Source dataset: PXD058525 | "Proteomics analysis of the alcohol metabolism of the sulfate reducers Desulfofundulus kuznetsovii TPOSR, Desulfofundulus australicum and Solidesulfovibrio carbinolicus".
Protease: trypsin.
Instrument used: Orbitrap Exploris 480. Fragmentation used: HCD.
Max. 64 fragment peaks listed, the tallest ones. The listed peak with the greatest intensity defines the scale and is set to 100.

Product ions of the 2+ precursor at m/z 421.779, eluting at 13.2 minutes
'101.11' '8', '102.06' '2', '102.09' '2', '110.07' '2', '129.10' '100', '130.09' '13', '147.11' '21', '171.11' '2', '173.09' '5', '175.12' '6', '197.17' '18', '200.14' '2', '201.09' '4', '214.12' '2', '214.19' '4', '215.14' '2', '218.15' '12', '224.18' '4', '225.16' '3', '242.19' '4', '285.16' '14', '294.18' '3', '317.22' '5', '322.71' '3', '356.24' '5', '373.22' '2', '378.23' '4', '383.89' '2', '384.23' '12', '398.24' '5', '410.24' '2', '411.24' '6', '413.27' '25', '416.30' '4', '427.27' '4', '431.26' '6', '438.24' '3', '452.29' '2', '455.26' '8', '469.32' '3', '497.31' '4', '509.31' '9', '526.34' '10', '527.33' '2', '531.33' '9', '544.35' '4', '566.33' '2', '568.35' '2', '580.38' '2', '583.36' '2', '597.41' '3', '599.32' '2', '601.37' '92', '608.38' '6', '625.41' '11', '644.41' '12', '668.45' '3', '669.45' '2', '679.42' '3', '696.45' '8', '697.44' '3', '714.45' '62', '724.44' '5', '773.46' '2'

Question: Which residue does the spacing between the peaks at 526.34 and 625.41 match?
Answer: Taking the difference yields 99.07, in agreement with valine (V), residue mass 99.07.

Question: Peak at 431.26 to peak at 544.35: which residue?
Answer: A gap of 113.09 fits leucine or isoleucine (L/I), residue mass 113.08.

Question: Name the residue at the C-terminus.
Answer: Lysine, i.e. K.

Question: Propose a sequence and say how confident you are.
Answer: KIGLNVAK 99%

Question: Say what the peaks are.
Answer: 101.11 [a1]; 129.10 [y1-H2O]; 130.09 [y1-NH3]; 147.11 [y1]; 171.11 [int. IG]; 200.14 [y2-H2O]; 214.12 [int. NV]; 214.19 [a2]; 218.15 [y2]; 224.18 [b2-H2O]; 225.16 [b2-NH3]; 242.19 [b2]; 285.16 [int. GLN]; 317.22 [y3]; 384.23 [int. GLNV]; 398.24 [int. IGLN]; 413.27 [precursor-NH3 2+]; 431.26 [y4]; 509.31 [b5-NH3]; 526.34 [b5]; 544.35 [y5]; 597.41 [a6]; 601.37 [y6]; 608.38 [b6-NH3]; 625.41 [b6]; 668.45 [a7]; 679.42 [b7-NH3]; 696.45 [b7]; 714.45 [y7]

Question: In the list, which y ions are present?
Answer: y1, y2, y3, y4, y5, y6 and y7.

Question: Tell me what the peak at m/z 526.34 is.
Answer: m/z 526.34 is assigned as b5, that is, the first 5 residues (KIGLN), charge 1+.

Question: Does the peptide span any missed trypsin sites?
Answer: 1, after K1.

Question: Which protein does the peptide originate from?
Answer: Branched chain amino acid ABC transporter substrate-binding protein (C3Y92_10800, A0A4P6HKD2, Solidesulfovibrio carbinolicus), residues 250 to 257.